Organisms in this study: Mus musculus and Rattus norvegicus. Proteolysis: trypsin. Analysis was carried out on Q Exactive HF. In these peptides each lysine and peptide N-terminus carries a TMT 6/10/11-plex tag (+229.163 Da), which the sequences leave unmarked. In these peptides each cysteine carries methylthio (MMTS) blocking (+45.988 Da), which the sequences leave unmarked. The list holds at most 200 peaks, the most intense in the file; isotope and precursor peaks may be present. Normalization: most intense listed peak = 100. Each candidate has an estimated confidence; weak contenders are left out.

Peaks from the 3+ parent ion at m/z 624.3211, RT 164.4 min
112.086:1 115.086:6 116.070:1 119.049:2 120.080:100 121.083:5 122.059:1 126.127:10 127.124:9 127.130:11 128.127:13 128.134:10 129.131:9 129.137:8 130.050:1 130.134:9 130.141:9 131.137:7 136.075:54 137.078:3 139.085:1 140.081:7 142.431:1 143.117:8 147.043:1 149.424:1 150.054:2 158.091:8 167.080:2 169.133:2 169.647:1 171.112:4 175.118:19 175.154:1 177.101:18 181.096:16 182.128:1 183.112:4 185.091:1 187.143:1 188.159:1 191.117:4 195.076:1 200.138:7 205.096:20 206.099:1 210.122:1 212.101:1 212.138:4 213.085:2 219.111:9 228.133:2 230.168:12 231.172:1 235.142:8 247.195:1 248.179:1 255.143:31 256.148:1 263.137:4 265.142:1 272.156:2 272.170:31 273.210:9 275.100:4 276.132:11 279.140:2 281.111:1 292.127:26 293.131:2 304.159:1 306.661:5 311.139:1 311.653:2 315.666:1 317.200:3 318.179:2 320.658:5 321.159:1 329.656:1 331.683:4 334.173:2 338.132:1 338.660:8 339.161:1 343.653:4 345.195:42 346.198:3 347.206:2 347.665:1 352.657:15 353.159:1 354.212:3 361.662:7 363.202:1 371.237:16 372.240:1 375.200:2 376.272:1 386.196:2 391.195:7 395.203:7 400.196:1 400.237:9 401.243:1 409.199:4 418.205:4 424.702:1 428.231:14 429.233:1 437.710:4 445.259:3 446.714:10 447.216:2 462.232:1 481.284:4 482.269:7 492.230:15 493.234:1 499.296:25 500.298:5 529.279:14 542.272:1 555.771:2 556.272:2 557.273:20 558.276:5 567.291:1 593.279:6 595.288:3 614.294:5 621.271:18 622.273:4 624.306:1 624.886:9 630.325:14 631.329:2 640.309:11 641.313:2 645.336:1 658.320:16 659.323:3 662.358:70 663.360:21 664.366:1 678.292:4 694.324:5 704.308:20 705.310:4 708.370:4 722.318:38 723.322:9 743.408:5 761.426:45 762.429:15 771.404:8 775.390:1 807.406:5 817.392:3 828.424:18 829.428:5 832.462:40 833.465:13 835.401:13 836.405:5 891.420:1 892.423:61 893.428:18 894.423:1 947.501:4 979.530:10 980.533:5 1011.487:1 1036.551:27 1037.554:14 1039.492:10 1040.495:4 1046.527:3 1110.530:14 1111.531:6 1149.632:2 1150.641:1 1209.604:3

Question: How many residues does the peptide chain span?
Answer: Residues: 14.

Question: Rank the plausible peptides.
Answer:
  DM(ox)ETIGFAVYQVPR, probability 99%

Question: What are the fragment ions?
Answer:
112.09: imm(R-NH3)
120.08: imm(F)
121.08: imm(F) M+1
126.13: reporter ion
127.12: reporter ion
127.13: reporter ion
128.13: reporter ion
128.13: reporter ion
129.13: reporter ion
129.14: reporter ion
130.13: reporter ion
130.14: reporter ion
131.14: reporter ion
136.08: imm(Y)
137.08: imm(Y) M+1
143.12: internal IG-CO
158.09: y(1)-NH3
171.11: internal IG
175.12: y(1)
177.10: internal GF-CO
191.12: internal FA-CO
200.14: internal QV-CO
205.10: internal GF
206.10: internal GF M+1
219.11: internal FA
228.13: internal QV
230.17: cleaved tag
231.17: cleaved tag M+1
235.14: internal VY-CO
255.14: y(2)-NH3
256.15: y(2)-NH3 M+1
263.14: internal VY
272.16: internal TIG
272.17: y(2)
276.13: internal GFA
292.13: internal YQ
293.13: internal YQ M+1
317.20: a(1)
318.18: internal IGF
331.68: y(5)^2+
334.17: internal AVY
345.20: b(1)
346.20: b(1) M+1
354.21: y(3)-NH3
371.24: y(3)
372.24: y(3) M+1
375.20: internal GFAV
391.20: internal VYQ
428.23: b(2)-CH4SO
429.23: b(2)-CH4SO M+1
462.23: internal AVYQ
481.28: y(4)-H2O
482.27: y(4)-NH3
492.23: b(2)
493.23: b(2) M+1
499.30: y(4)
500.30: y(4) M+1
557.27: b(3)-CH4SO
558.28: b(3)-CH4SO M+1
593.28: a(3)
621.27: b(3)
622.27: b(3) M+1
645.34: y(5)-NH3
658.32: b(4)-CH4SO
659.32: b(4)-CH4SO M+1
662.36: y(5)
663.36: y(5) M+1
664.37: y(5) M+2
694.32: a(4)
704.31: b(4)-H2O
705.31: b(4)-H2O M+1
722.32: b(4)
723.32: b(4) M+1
761.43: y(6)
762.43: y(6) M+1
771.40: b(5)-CH4SO
807.41: a(5)
817.39: b(5)-H2O
828.42: b(6)-CH4SO
829.43: b(6)-CH4SO M+1
832.46: y(7)
833.47: y(7) M+1
835.40: b(5)
836.41: b(5) M+1
892.42: b(6)
893.43: b(6) M+1
979.53: y(8)
980.53: y(8) M+1
1036.55: y(9)
1037.55: y(9) M+1
1039.49: b(7)
1040.50: b(7) M+1
1046.53: b(8)-CH4SO
1110.53: b(8)
1111.53: b(8) M+1
1149.63: y(10)
1150.64: y(10) M+1
1209.60: b(9)

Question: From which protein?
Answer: Calpain-1 catalytic subunit (Capn1, O35350, Mus musculus), residues 437 to 450; number of other genes with the same peptide: 1.